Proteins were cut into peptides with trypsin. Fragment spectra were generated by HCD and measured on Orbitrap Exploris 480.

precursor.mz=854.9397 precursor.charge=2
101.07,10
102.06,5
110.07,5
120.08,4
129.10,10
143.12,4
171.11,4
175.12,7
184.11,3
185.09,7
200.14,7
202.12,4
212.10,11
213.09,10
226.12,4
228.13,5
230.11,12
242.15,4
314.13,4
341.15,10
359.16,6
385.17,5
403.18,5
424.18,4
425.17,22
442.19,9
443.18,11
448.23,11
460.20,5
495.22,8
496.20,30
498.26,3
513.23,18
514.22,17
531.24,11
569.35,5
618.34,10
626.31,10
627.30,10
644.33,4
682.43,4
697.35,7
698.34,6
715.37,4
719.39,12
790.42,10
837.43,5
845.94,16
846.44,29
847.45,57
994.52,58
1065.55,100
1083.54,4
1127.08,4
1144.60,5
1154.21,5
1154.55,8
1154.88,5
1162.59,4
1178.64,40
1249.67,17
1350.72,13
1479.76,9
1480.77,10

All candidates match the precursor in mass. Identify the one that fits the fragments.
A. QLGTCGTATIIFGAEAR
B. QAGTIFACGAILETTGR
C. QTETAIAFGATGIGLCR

Best fit: C
The counts of b and y ions that match are 2 for A, 1 for B and 18 for C.

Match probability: 99%
Fragment matches:
101.07  a1
102.06  imm E
120.08  imm F
143.12  int. GI-CO
171.11  int. GI
175.12  y1
202.12  a2
212.10  b2-H2O
213.09  b2-NH3
228.13  int. GIG
230.11  b2
341.15  b3-H2O
359.16  b3
403.18  int. TETA
442.19  b4-H2O
443.18  b4-NH3
448.23  y4
460.20  b4
513.23  b5-H2O
514.22  b5-NH3
531.24  b5
618.34  y6
626.31  b6-H2O
627.30  b6-NH3
644.33  b6
697.35  b7-H2O
715.37  b7
719.39  y7
790.42  y8
845.94  prec-H2O 2+
846.44  prec-H2O 2+ iso1
847.45  y9
994.52  y10
1065.55  y11
1178.64  y12
1249.67  y13
1350.72  y14
1479.76  y15
1480.77  y15 iso1